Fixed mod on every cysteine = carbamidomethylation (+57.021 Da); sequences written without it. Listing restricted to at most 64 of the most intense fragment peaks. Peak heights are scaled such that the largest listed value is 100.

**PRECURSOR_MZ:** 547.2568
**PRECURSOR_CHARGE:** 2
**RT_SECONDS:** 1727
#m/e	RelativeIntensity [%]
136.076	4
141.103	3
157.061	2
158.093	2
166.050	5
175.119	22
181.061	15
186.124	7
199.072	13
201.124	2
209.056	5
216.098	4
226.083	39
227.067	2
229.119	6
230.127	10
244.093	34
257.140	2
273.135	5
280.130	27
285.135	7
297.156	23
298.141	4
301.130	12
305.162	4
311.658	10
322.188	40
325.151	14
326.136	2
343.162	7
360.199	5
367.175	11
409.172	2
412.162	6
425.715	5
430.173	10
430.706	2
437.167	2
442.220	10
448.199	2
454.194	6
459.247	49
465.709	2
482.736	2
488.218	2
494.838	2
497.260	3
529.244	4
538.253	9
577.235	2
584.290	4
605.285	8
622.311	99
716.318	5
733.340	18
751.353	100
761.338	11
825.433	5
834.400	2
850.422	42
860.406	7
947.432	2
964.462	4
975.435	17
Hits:
1) ENVEYHFR [confident, 99%]
Mods: none; Molecular formula: C49H68N14O15; Theoretical neutral mass: 1092.4989 Da; Cleavages seen: 7 of 7; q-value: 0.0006; Protein match: Titin (Ttn, A2ASS6); Species: Mus musculus; Order not shown by the fragments: none
Fragment assignments: 751.353 [y5]; 622.311 [y4]; 459.247 [y3]; 850.422 [y6]; 322.188 [y2]; 226.083 [b2-H2O]; 244.093 [b2]; 175.119 [y1]; 733.340 [y5-H2O]; 325.151 [b3-H2O]; 301.130 [int. YH]; 367.175 [y5-H2O²⁺]; 430.173 [int. EYH]; 442.220 [y3-NH3]; 311.658 [y4²⁺]; 538.253 [prec-H2O²⁺]; 605.285 [y4-NH3]; 285.135 [int. HF]; 343.162 [b3]; 412.162 [int. EYH-H2O]; 454.194 [b4-H2O]; 229.119 [int. VE]; 425.715 [y6²⁺]; 273.135 [int. YH-CO]; 529.244 [int. VEYH]; 136.076 [imm. Y]; 964.462 [y7]; 216.098 [a2]; 305.162 [y2-NH3]; 448.199 [int. YHF]; 158.093 [y1-NH3]; 326.136 [b3-NH3]; 257.140 [int. HF-CO]; 947.432 [y7-NH3]; 201.124 [int. VE-CO]; 227.067 [b2-NH3]; 482.736 [y7²⁺]

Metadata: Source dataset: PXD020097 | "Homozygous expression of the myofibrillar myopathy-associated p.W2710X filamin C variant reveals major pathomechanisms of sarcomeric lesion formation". This one is from Mus musculus. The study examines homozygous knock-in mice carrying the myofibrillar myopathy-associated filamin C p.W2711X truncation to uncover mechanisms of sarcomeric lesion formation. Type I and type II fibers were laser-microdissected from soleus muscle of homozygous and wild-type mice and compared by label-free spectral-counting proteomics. Sample details: material: soleus muscle fiber sarcoplasm, laser-microdissected; extract: tryptic digest. Digestion: trypsin. Spectra from Q Exactive.